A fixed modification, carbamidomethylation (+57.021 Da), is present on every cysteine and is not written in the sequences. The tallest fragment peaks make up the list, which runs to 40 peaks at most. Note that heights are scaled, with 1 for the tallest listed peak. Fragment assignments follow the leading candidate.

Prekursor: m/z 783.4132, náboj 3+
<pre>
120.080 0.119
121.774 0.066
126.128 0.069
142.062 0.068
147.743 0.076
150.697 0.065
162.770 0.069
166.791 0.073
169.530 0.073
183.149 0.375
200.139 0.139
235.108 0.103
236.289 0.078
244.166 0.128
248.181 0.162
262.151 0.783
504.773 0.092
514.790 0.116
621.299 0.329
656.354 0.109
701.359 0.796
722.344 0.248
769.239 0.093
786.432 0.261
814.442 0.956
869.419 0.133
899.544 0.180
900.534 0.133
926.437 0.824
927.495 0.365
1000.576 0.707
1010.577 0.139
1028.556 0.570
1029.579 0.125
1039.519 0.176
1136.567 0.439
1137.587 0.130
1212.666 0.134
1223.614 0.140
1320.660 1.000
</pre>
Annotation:
m/z 120.080: imm(F)
m/z 262.151: y2
m/z 514.790: b9^2+
m/z 621.299: y5
m/z 701.359: b6
m/z 722.344: y6
m/z 814.442: b7
m/z 869.419: y7
m/z 926.437: y8
m/z 1010.577: b9-H2O
m/z 1039.519: y9
m/z 1136.567: y10
m/z 1212.666: b11
m/z 1223.614: y11
m/z 1320.660: y12
Call: RTNSLELLTPSPLGFTPFDSR (0.99)
Molecular formula: C105H166N28O33; Mass error: +0.2 ppm; Matched intensity: 60%; Bond coverage: 11 of 20; Source protein: Rab5 GDP/GTP exchange factor isoform X1 (LOC113504389, A0A7E5WP38); Neutral mass: 2347.218 Da

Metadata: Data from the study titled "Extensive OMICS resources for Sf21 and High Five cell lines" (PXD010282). The study's record names Spodoptera frugiperda and Trichoplusia ni. Recorded for this sample: strain: High Five; material: cells; extract: tryptic peptides, high pH reversed-phase prefractionated; method: MaxQuant Andromeda peak list, HCD FTMS. Digestion was done with trypsin. Fragment m/z values are singly charged equivalents where a charge could be assigned, and as recorded otherwise.